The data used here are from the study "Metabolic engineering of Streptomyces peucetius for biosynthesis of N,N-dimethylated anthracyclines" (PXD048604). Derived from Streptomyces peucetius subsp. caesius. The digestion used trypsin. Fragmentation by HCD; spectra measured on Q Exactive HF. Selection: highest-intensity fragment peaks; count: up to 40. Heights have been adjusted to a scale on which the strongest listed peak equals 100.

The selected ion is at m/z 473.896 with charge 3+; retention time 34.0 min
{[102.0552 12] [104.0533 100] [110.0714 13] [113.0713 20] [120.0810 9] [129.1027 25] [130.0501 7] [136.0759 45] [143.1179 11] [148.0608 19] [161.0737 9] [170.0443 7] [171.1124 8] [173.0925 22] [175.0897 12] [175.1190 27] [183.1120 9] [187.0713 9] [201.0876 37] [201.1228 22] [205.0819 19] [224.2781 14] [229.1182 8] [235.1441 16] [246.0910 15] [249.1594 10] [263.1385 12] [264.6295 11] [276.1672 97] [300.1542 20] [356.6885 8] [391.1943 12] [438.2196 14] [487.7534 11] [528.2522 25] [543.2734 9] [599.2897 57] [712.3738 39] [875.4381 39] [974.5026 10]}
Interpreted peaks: imm M = 104.0533, y2 = 276.1672, y5 = 599.2897, imm Y = 136.0759, y6 = 712.3738, y7 = 875.4381, internal AE = 201.0876, y1 = 175.1190, y4 = 528.2522, internal AE-CO = 173.0925, internal EV-CO = 201.1228, internal AEV = 300.1542, internal VY-CO = 235.1441, b3 = 246.0910, y7++ = 438.2196, imm H = 110.0714, y3 = 391.1943, imm E = 102.0552, internal VY = 263.1385, y4++ = 264.6295, y8++ = 487.7534, y8 = 974.5026, y9-H2O++ = 543.2734, internal EV = 229.1182, y6++ = 356.6885
Peptide: GGMAEVYLAHDTR
Estimated confidence: near certain
Elemental formula: C60H94N18O20S; Monoisotopic mass: 1418.6612 Da; Explained intensity: 78%; Cleavages seen: 9 of 12; Protein: non-specific serine/threonine protein kinase (pknB, A0ABY6I8Q2); Position in protein: 20-32; Taxon: Streptomyces peucetius; Precursor neutral mass: 1418.666 Da